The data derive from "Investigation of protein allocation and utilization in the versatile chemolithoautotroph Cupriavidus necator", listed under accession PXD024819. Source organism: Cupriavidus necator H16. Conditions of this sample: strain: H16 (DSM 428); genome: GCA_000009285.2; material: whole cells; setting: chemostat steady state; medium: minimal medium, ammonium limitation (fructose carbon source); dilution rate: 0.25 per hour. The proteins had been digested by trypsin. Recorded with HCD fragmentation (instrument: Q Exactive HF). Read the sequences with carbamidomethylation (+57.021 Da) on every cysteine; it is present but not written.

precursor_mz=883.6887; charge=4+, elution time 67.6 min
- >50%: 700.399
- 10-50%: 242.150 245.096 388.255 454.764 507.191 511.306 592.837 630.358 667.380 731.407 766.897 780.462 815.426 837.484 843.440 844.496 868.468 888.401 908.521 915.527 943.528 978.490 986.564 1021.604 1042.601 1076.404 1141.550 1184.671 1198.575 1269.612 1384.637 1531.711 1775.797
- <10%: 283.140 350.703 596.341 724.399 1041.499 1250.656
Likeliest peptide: VAAPGGATVLALYVVDTGTPM[+15.9949]FDAGYYDPSQLQK [90%]
Mods: oxidation on M21
Chemical formula: C160H243N37O51S
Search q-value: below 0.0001
Organism: Cupriavidus necator
Neutral mass: 3530.726 Da
Order taken from the database: V1-A3, P4-V9, V14-T19, P20-M21, P29-Q31, L32-K34
Labelled peaks:
ion	m/z
b3	242.150
PM[+15.9949] internal	245.096
APGG internal	283.140
y6++	350.703
y3	388.255
PM[+15.9949]FD internal	507.191
y6	700.399
b9	724.399
y7	815.426
b10	837.484
y15++	888.401
b11	908.521
y8	978.490
b12	1021.604
y9	1141.550
b13	1184.671
y10	1198.575
y11	1269.612
y12	1384.637
y13	1531.711
y15	1775.797